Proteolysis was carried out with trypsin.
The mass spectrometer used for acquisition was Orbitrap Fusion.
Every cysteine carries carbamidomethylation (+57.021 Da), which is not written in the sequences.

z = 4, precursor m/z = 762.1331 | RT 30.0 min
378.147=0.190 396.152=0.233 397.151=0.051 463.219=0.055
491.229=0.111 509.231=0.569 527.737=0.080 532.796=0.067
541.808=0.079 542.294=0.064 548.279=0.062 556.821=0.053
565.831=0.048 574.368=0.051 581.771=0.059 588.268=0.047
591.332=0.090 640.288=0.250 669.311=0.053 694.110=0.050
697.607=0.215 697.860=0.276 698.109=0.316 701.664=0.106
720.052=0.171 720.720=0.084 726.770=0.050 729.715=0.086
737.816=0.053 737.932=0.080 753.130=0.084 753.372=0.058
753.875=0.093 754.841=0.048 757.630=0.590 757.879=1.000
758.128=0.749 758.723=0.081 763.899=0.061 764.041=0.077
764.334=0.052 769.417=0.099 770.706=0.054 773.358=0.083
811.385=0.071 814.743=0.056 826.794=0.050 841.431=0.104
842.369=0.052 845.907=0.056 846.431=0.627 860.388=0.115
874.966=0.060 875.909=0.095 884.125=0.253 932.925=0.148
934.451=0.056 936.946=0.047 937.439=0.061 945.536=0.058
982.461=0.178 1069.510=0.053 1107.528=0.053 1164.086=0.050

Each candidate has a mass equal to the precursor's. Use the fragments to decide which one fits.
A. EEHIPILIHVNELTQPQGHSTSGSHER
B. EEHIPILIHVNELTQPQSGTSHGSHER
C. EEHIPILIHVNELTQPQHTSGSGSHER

A, EEHIPILIHVNELTQPQGHSTSGSHER. In terms of matched b and y ions, the counts are 19 for A, 17 for B and 17 for C.

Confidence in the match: very high
Peak identities:
773.358,y7
860.388,y8
527.737,y10 2+
640.288,y12 2+
754.841,y14 2+
811.385,y15 2+
875.909,y16 2+
932.925,y17 2+
982.461,y18 2+
1107.528,y20 2+
1164.086,y21 2+
846.431,y23 3+
884.125,y24 3+
697.607,y25 4+
396.152,b3
509.231,b4
945.536,b8
541.808,b9 2+
591.332,b10 2+
769.417,b13 2+
842.369,y8-H2O
378.147,b3-H2O
491.229,b4-H2O
588.268,b5-H2O
532.796,b9-H2O 2+
874.966,b15-H2O 2+
757.630,p-H2O 4+
757.879,p-NH3 4+
574.368,int PILIH
697.860,y25 4+ iso1
698.109,y25 4+ iso2
758.128,p-NH3 4+ iso1